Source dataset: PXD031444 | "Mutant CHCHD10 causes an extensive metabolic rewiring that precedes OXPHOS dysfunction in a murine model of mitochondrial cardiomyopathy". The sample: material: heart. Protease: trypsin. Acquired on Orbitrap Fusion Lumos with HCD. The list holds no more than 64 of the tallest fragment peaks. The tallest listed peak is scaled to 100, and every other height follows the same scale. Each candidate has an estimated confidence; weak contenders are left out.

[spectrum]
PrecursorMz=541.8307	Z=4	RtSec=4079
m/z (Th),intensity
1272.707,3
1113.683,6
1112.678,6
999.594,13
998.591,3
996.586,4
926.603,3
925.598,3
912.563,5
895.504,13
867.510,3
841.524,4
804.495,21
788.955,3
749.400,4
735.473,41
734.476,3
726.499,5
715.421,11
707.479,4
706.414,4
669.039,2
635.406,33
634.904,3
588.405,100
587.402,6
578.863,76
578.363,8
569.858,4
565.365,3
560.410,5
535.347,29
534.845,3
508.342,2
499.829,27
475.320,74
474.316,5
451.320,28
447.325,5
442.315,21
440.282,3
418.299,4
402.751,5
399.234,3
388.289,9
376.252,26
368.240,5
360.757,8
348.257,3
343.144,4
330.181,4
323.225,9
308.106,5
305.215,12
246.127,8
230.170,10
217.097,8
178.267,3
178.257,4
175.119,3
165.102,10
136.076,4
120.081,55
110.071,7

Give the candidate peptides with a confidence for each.
(tmtpro)-AVIFC(cam)LSADK(tmtpro)K(tmtpro)
Estimated confidence: 99%

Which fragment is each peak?
immonium F at 120.08 | cleaved tag at 305.22 | int FC(cam) at 308.11 | a1 at 348.26 | b1 at 376.25 | y2^2+ at 442.32 | a2 at 447.33 | y1 at 451.32 | b2 at 475.32 | y3^2+ at 499.83 | y4^2+ at 535.35 | a3 at 560.41 | y5-H2O^2+ at 569.86 | y5^2+ at 578.86 | b3 at 588.41 | y6^2+ at 635.41 | y7-H2O^2+ at 706.41 | a4 at 707.48 | y7^2+ at 715.42 | b4 at 735.47 | y8^2+ at 788.96 | a5 at 867.51 | b5 at 895.50

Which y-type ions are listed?
y1, y2, y3, y4, y5, y6, y7 and y8.

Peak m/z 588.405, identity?
The ion b3 gives the peak at m/z 588.405; it corresponds to the first 3 residues (AVI), charge 1+.